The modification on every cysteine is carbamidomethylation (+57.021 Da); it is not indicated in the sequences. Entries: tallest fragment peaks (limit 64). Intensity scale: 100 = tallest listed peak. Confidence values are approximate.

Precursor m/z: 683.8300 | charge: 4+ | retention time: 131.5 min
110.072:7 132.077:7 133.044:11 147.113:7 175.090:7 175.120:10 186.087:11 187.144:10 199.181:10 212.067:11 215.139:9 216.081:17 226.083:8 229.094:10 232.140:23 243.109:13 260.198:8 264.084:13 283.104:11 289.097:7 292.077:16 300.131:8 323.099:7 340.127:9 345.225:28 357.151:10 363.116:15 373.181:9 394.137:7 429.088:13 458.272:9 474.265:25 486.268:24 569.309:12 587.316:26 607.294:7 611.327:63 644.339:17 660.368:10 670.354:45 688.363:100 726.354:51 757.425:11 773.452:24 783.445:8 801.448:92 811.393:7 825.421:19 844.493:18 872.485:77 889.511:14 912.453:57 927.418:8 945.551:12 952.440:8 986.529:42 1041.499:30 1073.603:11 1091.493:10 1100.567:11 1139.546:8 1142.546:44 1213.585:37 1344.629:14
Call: SREITTLANNQCMATESVDHELGR
Match confidence: good, 90%
Mods: only the fixed ones
Chemical formula: C109H182N36O42S2
Mass error: +9.3 ppm
Source protein: Histone-lysine N-methyltransferase EHMT1 (EHMT1, Q9H9B1)
Observed mass: 2731.291 Da
Peak annotations: 110.072 imm(H); 133.044 imm(C(cam)); 175.120 y1; 186.087 internal-AN; 187.144 internal-IT-CO; 215.139 internal-IT; 229.094 internal-NN; 232.140 y2; 243.109 internal-NQ; 264.084 internal-CM-CO; 289.097 internal-QC; 292.077 internal-CM; 300.131 internal-ANN; 345.225 y3; 357.151 internal-NNQ; 363.116 internal-CMA; 373.181 b3; 458.272 a4; 474.265 y4; 486.268 b4; 569.309 b5-H2O; 587.316 b5; 607.294 y11++; 611.327 y5; 660.368 a6; 670.354 b6-H2O; 688.363 b6; 726.354 y6; 773.452 a7; 801.448 b7; 825.421 y7; 844.493 a8; 872.485 b8; 912.453 y8; 986.529 b9; 1041.499 y9; 1100.567 b10; 1142.546 y10; 1213.585 y11; 1344.629 y12

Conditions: organism=Homo sapiens. Sample details: strain: HEK293T; material: cells; method: Q Exactive, data-dependent MS/MS. Cleavage enzyme: trypsin. Fragmentation | HCD.